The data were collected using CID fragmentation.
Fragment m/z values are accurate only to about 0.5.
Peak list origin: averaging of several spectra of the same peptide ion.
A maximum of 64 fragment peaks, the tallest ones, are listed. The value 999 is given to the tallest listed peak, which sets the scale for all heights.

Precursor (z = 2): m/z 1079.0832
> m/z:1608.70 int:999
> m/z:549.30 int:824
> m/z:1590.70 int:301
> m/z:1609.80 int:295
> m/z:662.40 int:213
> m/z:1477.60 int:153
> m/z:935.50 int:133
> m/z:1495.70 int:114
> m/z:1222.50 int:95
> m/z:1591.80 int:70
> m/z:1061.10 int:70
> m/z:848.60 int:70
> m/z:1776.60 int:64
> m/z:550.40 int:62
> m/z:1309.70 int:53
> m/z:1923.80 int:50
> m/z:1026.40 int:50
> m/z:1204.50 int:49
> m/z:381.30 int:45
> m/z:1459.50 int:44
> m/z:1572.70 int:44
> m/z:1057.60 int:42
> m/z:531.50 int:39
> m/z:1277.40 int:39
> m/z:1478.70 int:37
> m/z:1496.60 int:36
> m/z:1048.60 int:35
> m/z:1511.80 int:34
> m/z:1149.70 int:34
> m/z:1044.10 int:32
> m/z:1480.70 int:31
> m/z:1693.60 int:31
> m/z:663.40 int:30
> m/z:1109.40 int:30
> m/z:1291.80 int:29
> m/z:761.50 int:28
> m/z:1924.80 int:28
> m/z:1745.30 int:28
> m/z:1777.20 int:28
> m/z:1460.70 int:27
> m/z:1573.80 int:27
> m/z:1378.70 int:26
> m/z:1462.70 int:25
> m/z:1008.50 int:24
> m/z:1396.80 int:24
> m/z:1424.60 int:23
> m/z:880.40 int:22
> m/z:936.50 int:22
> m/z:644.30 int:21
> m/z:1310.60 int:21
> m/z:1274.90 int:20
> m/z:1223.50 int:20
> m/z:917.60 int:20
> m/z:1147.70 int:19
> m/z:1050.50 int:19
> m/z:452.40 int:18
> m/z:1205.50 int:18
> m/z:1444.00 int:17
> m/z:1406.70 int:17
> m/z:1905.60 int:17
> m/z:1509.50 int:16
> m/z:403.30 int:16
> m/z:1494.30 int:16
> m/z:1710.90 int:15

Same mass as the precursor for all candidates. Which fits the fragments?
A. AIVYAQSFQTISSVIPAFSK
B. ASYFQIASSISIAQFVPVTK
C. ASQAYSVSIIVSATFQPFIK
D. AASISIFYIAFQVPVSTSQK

A, namely AIVYAQSFQTISSVIPAFSK. In terms of matched b and y ions, the counts are 23 for A, 0 for B, 4 for C and 2 for D.

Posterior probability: 99%
Labelled peaks:
m/z 1608.70: b15
m/z 549.30: y5
m/z 1590.70: b15-H2O
m/z 1609.80: b15 M+1
m/z 662.40: y6
m/z 1477.60: b14-H2O
m/z 935.50: y9
m/z 1495.70: b14
m/z 1222.50: b11
m/z 848.60: y8
m/z 550.40: y5 M+1
m/z 1309.70: b12
m/z 1923.80: b18
m/z 1204.50: b11-H2O
m/z 381.30: y3
m/z 1496.60: b14 M+1
m/z 1048.60: y10
m/z 1511.80: y14
m/z 1149.70: y11
m/z 663.40: y6 M+1
m/z 1109.40: b10
m/z 1291.80: b12-H2O
m/z 761.50: y7
m/z 1924.80: b18 M+1
m/z 1378.70: b13-H2O
m/z 1008.50: b9
m/z 1396.80: b13
m/z 1424.60: y13
m/z 880.40: b8
m/z 936.50: y9 M+1
m/z 644.30: y6-H2O
m/z 1310.60: b12 M+1
m/z 1223.50: b11 M+1
m/z 1406.70: y13-H2O